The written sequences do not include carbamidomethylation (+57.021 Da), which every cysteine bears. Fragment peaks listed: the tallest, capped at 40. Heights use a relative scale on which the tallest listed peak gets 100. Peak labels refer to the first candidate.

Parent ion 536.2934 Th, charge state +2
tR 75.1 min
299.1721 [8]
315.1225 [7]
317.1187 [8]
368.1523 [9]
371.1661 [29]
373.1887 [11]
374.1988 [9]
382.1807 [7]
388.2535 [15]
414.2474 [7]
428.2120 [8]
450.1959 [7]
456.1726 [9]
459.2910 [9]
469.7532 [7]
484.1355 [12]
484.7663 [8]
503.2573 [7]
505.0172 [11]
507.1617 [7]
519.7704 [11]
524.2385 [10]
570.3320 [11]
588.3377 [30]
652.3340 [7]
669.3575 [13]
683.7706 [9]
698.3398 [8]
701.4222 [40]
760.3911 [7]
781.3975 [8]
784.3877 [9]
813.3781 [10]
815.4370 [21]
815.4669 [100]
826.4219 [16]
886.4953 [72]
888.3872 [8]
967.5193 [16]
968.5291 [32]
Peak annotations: {"y4": 388.25, "y5 +A": 459.29, "y6 +E": 588.34, "y7 +L": 701.42, "y8 +N": 815.47, "y9 +A": 886.50, "b4": 371.17, "int(ANL)": 299.17, "int(ANLE)": 428.21}
Call: NAANLEAAVAK
Match probability: 0.99
Modified residues: none
Formula: C45H78N14O16
Calculated mass: 1070.5720 Da
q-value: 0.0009
Species: Flavobacterium johnsoniae
Stretches of unproven order: N1-A2, A8-K11

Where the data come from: Taxonomy: Flavobacterium johnsoniae. Sample details: medium: CYE medium. The proteins underwent trypsin digestion. Instrument | timsTOF Pro.